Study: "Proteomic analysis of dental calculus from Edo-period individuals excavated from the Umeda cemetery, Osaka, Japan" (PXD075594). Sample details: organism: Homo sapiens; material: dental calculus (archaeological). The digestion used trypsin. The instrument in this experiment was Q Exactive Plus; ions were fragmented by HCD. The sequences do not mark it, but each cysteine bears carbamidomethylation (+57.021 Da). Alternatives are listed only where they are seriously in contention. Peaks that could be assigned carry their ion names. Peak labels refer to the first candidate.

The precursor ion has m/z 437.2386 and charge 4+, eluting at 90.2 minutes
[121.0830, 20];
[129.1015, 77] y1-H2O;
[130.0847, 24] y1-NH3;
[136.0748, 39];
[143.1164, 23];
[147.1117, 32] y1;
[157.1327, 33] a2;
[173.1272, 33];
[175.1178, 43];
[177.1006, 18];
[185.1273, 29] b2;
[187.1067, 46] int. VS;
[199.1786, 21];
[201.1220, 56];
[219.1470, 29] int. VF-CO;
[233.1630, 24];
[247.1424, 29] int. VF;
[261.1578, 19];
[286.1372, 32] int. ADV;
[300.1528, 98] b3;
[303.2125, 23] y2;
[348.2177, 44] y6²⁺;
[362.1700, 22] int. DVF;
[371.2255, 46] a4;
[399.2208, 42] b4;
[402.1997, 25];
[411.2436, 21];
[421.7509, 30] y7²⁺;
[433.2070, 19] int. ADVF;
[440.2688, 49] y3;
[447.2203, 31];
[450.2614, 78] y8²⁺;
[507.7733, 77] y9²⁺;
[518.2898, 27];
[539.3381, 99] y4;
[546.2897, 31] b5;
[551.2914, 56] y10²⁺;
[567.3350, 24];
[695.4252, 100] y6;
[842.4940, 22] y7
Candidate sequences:
#1 LADVFVSDGFGVVHRK 99%
Monoisotopic mass: 1744.9261 Da | Precursor mass error: -0.4 ppm | Backbone bonds with an ion: 13 of 15 | Neutral mass: 1744.925 Da